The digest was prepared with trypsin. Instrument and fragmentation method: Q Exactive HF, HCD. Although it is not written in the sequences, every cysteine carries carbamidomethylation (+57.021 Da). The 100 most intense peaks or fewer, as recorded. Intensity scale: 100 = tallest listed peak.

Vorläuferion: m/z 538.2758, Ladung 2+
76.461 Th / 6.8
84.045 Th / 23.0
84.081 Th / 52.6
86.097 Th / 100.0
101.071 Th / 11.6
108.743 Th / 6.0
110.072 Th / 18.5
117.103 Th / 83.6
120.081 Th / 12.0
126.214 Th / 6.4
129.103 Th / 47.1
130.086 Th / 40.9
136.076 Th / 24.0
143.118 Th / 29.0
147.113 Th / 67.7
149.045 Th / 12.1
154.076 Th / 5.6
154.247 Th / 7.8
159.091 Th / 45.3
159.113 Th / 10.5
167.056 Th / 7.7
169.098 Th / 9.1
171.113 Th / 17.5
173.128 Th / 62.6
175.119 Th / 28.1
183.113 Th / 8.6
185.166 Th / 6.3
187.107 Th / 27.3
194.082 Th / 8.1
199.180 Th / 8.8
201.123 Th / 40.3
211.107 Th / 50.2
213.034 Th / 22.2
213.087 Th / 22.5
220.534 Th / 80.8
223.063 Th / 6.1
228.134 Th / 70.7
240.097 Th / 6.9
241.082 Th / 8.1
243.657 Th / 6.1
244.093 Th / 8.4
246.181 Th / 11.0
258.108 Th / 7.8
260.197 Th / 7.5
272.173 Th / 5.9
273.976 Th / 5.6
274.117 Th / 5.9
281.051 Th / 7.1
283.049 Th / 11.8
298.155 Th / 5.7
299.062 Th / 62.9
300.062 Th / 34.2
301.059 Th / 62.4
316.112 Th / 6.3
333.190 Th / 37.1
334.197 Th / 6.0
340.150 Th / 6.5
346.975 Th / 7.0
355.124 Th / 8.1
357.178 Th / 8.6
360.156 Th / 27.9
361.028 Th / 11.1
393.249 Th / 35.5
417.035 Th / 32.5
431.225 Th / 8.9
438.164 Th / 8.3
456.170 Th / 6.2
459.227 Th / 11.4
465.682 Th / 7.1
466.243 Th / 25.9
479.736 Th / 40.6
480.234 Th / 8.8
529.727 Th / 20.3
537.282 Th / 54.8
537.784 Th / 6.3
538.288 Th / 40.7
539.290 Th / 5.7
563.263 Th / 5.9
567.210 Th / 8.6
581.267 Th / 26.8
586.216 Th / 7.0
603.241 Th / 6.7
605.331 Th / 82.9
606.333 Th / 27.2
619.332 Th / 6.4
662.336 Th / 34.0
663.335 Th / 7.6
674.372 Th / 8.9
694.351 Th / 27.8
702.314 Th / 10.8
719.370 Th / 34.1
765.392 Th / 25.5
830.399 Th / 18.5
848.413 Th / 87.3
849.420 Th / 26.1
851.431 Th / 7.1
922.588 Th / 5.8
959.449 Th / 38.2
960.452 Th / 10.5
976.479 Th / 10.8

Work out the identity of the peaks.
147.113 [y1], 246.181 [y2], 393.249 [y3], 605.331 [y5], 719.370 [y6], 848.413 [y7], 976.479 [y8], 228.134 [b2], 357.178 [b3], 129.103 [y1-H2O], 130.086 [y1-NH3], 830.399 [y7-H2O], 959.449 [y8-NH3], 479.736 [y8-H2O++], 211.107 [b2-NH3], 340.150 [b3-NH3], 360.156 [internal-PDF], 456.170 [internal-ENPD], 459.227 [internal-PDFV], 84.045 [Imm-E-H2O], 84.081 [Imm-K-NH3], 101.071 [Imm-Q], 120.081 [Imm-F], 480.234 [y8-H2O++ M+1], 606.333 [y5 M+1], 849.420 [y7 M+1], 960.452 [y8-NH3 M+1]

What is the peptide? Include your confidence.
VQENPDFVK
Conf.: 0.99
Lower-ranked matches: none

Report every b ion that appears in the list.
b2 and b3.

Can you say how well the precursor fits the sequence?
Computed m/z 538.2746, giving +2.3 ppm error.

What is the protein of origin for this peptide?
Thioredoxin reductase-like selenoprotein T homolog CG3887 (SelT, Q9VMV6), residues 190 to 198.